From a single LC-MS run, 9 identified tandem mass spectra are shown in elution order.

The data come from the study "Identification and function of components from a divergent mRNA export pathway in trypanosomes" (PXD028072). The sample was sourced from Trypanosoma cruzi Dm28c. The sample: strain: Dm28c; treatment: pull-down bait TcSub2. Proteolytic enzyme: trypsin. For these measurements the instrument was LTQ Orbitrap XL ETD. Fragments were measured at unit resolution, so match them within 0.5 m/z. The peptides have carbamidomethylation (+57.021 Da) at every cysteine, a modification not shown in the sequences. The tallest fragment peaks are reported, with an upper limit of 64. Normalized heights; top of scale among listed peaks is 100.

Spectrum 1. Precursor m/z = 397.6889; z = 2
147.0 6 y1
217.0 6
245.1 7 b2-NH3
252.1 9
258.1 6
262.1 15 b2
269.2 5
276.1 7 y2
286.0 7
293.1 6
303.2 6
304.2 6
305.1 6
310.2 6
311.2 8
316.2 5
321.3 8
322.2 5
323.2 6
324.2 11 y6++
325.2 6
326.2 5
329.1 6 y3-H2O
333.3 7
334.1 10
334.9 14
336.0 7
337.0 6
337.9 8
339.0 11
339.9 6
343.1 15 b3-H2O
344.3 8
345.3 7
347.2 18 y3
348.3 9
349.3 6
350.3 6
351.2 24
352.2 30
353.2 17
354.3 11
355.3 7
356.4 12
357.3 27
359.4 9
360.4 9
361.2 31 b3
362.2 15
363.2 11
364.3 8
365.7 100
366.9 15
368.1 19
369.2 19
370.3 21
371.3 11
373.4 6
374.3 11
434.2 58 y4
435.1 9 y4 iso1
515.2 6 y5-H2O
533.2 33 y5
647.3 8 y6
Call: M[Oxidation]NVSAEK (99%)

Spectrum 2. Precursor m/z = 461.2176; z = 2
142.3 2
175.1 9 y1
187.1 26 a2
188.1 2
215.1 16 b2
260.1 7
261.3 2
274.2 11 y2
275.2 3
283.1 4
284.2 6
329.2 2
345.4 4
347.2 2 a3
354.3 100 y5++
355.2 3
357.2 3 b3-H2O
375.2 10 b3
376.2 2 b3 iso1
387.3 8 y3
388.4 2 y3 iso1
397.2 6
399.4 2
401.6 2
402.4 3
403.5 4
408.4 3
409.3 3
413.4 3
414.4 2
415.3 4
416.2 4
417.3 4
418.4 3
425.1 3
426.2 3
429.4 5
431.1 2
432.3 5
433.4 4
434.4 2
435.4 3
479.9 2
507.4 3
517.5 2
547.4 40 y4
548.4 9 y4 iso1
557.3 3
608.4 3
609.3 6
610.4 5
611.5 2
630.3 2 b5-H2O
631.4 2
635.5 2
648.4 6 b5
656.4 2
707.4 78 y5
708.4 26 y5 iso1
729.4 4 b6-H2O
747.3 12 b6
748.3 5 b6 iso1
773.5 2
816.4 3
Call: DVCCLVR (99%)

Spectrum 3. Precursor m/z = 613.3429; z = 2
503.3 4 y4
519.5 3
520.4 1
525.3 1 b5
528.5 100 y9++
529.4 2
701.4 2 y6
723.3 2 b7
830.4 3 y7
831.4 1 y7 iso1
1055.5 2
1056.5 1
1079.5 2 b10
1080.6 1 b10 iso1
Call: GLPQEVVEQVK (99%)

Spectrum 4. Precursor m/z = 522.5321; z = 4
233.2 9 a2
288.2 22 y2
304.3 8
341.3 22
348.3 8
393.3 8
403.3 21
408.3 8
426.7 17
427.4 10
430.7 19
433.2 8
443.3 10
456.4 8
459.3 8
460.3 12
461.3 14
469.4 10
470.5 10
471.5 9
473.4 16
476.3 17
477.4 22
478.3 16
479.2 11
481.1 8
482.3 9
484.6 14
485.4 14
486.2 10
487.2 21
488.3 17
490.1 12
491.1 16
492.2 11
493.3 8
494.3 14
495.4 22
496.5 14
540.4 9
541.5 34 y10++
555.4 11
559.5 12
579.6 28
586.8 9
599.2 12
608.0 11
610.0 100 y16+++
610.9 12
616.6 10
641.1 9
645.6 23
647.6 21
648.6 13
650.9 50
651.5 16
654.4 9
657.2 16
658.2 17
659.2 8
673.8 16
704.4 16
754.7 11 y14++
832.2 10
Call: M[Oxidation]LYRPDVDGRPIAAVEIR (98%)

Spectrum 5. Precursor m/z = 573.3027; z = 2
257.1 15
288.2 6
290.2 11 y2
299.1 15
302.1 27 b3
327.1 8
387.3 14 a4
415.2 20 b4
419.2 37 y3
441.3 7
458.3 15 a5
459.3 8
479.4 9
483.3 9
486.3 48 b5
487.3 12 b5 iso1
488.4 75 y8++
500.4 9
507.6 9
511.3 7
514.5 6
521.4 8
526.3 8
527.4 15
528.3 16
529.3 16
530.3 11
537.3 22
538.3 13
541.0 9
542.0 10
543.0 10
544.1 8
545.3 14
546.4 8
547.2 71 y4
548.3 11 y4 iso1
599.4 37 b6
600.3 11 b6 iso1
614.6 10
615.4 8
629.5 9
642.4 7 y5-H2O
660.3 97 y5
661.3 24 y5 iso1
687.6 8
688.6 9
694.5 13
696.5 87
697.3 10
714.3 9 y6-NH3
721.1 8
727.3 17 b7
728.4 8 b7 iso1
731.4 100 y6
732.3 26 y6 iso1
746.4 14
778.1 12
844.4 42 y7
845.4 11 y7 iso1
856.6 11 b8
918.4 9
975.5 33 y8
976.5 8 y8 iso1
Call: AVMLALQEDR (99%)

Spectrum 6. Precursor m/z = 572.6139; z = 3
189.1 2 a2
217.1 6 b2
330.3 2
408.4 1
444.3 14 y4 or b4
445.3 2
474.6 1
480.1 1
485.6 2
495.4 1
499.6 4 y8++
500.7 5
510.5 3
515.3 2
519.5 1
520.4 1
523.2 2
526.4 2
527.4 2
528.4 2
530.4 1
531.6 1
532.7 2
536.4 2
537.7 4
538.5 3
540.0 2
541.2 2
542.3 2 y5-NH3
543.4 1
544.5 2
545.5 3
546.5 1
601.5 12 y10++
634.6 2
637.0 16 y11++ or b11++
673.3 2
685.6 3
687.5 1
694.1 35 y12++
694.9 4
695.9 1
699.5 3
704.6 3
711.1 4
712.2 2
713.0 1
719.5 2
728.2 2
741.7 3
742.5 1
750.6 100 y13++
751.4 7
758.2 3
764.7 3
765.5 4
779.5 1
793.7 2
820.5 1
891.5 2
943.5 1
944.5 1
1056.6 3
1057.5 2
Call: SELNAGFYFKDPAEK (99%)

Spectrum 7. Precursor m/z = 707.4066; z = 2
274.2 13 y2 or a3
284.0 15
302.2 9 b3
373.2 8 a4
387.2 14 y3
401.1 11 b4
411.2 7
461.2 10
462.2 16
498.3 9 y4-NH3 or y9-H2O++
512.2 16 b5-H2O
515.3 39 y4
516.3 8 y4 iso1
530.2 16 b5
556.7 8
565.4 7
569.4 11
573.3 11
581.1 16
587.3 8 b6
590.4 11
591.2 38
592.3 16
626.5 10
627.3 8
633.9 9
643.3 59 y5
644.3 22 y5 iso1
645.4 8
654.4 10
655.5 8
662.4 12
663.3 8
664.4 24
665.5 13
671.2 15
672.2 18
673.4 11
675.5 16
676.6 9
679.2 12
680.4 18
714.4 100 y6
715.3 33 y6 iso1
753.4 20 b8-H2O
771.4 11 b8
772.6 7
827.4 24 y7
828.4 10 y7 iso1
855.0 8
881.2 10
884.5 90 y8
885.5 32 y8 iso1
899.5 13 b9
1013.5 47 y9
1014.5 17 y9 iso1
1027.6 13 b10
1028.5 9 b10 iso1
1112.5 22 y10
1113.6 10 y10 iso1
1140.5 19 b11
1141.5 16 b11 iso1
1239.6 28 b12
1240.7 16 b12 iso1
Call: TSIVEGIAQQIVR (99%)

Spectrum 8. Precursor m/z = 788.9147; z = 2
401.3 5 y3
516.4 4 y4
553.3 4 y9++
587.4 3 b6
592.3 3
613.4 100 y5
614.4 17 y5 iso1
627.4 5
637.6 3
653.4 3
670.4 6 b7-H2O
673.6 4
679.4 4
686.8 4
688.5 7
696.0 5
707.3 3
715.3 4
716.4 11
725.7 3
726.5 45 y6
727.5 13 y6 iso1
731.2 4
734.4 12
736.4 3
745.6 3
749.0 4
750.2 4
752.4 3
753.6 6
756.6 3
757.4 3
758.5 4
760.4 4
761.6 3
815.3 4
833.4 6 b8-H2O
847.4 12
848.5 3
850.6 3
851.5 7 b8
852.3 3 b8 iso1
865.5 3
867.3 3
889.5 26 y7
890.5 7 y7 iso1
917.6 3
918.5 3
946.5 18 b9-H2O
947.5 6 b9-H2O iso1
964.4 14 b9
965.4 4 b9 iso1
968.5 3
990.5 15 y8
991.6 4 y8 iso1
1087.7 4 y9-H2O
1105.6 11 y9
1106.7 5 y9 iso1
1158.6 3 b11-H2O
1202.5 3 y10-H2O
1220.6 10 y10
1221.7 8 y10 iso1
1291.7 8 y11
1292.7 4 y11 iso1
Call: VSVADDTYLPDILR (99%)

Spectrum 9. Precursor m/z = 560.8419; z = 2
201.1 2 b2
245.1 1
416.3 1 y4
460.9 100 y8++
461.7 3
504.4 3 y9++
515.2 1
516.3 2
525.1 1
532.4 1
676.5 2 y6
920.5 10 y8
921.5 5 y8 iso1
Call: LSPFLFVLGK (90%)